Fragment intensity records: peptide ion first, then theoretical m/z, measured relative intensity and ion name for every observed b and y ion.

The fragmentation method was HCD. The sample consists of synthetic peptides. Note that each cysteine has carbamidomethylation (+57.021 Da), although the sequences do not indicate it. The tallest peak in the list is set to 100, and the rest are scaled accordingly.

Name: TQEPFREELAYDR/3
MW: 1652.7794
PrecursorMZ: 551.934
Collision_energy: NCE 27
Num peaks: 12
175.12 5 y1
230.11 39 b2
359.16 11 b3
453.21 5 y3
509.24 2 b8²⁺
524.25 8 y4
599.80 3 y9²⁺
637.33 4 y5
648.32 100 y10²⁺
712.84 97 y11²⁺
776.87 6 y12²⁺
1017.46 1 b8

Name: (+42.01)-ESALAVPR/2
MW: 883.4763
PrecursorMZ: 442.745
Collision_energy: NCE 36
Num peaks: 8
175.12 28 y1
259.09 14 b2
272.17 17 y2
330.13 11 b3
371.24 17 y3
442.28 100 y4
555.36 38 y5
626.40 7 y6

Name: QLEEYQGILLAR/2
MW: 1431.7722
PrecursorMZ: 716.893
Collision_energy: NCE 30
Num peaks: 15
175.12 16 y1
242.15 27 b2
246.16 25 y2
359.24 23 y3
371.19 15 b3
472.32 47 y4
500.24 6 b4
585.41 12 y5
642.43 100 y6
663.30 3 b5
770.49 77 y7
933.55 66 y8
1062.59 48 y9
1191.64 78 y10
1304.72 7 y11

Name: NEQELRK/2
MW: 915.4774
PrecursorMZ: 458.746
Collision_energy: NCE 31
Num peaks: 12
147.11 15 y1
244.09 24 b2
303.21 13 y2
337.20 7 y5²⁺
372.15 8 b3
401.72 20 y6²⁺
416.30 30 y3
501.19 4 b4
545.34 46 y4
673.40 100 y5
770.38 8 b6
802.44 16 y6

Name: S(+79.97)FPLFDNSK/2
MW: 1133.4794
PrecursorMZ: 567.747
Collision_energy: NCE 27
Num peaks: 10
147.11 2 y1
315.07 3 b2
348.19 2 y3
410.71 100 y7²⁺
412.13 1 b3
463.21 5 y4
484.25 3 y8²⁺
610.28 16 y5
723.37 15 y6
820.42 55 y7

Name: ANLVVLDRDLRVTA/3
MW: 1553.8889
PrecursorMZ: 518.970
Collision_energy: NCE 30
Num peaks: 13
186.09 33 b2
191.10 1 y2
299.17 9 b3
398.24 1 b4
415.75 6 y7²⁺
473.26 3 y8²⁺
529.80 16 y9²⁺
559.36 13 y5
579.34 100 y10²⁺
628.87 83 y11²⁺
685.41 60 y12²⁺
725.42 2 b7
742.43 11 y13²⁺